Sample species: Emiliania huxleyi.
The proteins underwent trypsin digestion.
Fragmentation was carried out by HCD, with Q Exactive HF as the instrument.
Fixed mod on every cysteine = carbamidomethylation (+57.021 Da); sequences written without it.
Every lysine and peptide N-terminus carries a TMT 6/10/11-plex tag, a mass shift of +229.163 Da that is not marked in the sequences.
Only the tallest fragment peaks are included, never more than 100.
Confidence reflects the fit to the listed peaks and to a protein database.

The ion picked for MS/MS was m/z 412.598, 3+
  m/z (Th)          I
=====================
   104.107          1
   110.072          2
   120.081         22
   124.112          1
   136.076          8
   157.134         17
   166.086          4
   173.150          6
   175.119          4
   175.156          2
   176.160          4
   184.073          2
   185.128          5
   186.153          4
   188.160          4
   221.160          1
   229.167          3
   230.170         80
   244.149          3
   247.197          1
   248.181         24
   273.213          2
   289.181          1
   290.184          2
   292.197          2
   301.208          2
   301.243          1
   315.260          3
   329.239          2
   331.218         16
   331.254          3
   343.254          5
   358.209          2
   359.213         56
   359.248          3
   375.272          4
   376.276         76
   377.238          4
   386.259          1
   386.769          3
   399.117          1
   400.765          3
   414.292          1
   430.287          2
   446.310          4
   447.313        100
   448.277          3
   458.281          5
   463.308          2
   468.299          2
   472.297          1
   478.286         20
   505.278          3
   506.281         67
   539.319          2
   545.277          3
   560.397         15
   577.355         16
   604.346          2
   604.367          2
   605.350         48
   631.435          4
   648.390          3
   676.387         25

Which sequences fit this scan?
EFVALAK - firm

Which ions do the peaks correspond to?
imm(F): 120.081
int(AL-28): 157.134
int(AL): 185.128
whole tag: 230.170
a1: 331.218
b1: 359.213
y1-17: 359.248
y1: 376.276
y2-17: 430.287
y2: 447.313
a2: 478.286
b2: 506.281
y3: 560.397
a3: 577.355
b3: 605.350
y4: 631.435
a4: 648.390
b4: 676.387

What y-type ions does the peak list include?
y1, y2, y3 and y4.

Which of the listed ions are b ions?
b1, b2, b3 and b4.

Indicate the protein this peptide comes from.
Photosystem II Psb31 protein domain-containing protein (EHUX00137_LOCUS14896, A0A7S3S662), residues 145 to 151.